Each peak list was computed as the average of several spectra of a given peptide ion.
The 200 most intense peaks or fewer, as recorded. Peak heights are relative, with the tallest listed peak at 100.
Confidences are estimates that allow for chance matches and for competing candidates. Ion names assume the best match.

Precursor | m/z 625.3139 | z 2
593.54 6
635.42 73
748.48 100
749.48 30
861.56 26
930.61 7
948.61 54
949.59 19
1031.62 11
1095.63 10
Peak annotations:
mz,ion
635.42,y6
748.48,y7
861.56,y8
948.61,y9
1095.63,y10
930.61,y9-H2O
749.48,y7+i
949.59,y9+i
Leading candidate: GPM(+15.99)SLLSQTGSR (0.90)
Elemental formula: C50H88N16O19S; Cleavages seen: 5 of 11; Order not shown by the fragments: G1-P2, S7-R12

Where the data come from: Species sampled: Zea mays. Peptide fragmentation: HCD. Fragments were measured at unit resolution, so match them within 0.5 m/z.